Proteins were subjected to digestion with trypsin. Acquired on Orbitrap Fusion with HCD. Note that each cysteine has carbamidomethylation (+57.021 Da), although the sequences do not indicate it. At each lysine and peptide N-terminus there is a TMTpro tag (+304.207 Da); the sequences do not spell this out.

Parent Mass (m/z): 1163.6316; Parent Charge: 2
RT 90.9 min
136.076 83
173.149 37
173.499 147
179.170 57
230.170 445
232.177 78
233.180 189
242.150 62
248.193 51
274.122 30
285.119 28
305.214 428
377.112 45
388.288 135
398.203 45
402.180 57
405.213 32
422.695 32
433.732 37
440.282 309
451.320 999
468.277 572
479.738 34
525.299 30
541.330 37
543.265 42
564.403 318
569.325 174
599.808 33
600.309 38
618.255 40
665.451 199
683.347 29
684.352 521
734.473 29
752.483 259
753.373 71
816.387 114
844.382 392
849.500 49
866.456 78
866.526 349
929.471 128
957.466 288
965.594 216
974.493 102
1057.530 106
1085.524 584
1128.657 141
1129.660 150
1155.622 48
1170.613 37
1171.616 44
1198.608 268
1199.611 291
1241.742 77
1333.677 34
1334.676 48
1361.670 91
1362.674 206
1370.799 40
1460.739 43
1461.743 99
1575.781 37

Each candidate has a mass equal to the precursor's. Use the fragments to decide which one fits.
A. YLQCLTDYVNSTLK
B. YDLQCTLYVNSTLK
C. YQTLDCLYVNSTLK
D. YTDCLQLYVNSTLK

D

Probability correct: 99%
Ion assignments:
mz,ion
136.076,immonium Y
242.150,LQ internal
274.122,CL internal
305.214,cleaved tag
377.112,TDC internal
402.180,CLQ internal
405.213,QLY internal
440.282,a1
451.320,y1
468.277,b1
541.330,a2
564.403,y2
569.325,b2
665.451,y3
684.352,b3
734.473,y4-H2O
752.483,y4
816.387,a4
844.382,b4
849.500,y5-NH3
866.526,y5
929.471,a5
957.466,b5
965.594,y6
1057.530,a6
1085.524,b6
1128.657,y7
1129.660,y7 13C
1170.613,a7
1171.616,a7 13C
1198.608,b7
1199.611,b7 13C
1241.742,y8
1333.677,a8
1334.676,a8 13C
1361.670,b8
1460.739,b9